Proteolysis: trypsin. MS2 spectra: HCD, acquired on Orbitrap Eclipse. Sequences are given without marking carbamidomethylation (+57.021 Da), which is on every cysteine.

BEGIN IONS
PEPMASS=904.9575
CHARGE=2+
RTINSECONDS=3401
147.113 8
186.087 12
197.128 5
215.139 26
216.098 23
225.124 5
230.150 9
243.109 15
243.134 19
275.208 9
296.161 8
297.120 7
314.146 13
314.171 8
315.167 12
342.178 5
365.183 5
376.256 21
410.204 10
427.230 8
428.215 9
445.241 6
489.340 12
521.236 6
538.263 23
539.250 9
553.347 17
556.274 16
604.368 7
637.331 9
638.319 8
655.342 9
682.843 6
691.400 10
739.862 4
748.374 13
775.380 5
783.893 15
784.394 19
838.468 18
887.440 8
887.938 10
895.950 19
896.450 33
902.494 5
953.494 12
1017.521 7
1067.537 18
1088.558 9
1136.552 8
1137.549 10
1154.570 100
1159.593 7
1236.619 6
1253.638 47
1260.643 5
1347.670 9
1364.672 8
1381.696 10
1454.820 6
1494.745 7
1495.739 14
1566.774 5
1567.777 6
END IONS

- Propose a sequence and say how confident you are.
  ELANQVSNDFSDITKK
Match confidence: 99%

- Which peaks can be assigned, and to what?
  147.113 [y1+], 275.208 [y2+], 376.256 [y3+], 489.340 [y4+], 604.368 [y5+], 691.400 [y6+], 838.468 [y7+], 953.494 [y8+], 1067.537 [y9+], 1154.570 [y10+], 1253.638 [y11+], 1381.696 [y12+], 1495.739 [y13+], 748.374 [y13++], 1566.774 [y14+], 783.893 [y14++], 243.134 [b2+], 314.171 [b3+], 428.215 [b4+], 556.274 [b5+], 655.342 [b6+], 1136.552 [y10-H2O+], 1137.549 [y10-NH3+], 1236.619 [y11-NH3+], 1364.672 [y12-NH3+], 682.843 [y12-NH3++], 739.862 [y13-NH3++], 775.380 [y14-NH3++], 225.124 [b2-H2O+], 296.161 [b3-H2O+], 410.204 [b4-H2O+], 538.263 [b5-H2O+], 539.250 [b5-NH3+], 637.331 [b6-H2O+], 638.319 [b6-NH3+], 215.139 [a2+], 895.950 [precursor-H2O++], 896.450 [precursor-NH3++], 186.087 [int AN], 230.150 [int TK], 243.109 [int NQ], 314.146 [int ANQ], 315.167 [int QVS], 342.178 [int NQV], 427.230 [int LANQ], 784.394 [y14++ isotope], 1567.777 [y14+ isotope]

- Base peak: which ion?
  m/z 1154.570 is identified as y10+, representing the last 10 residues (SNDFSDITKK), charge 1+.

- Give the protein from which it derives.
  Nucleolar RNA helicase 2 (LOC100774208, A0A8C2MB35), residues 266 to 281; number of other genes with the same peptide: 1.

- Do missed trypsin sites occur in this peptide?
  Total missed: 1 (after K15).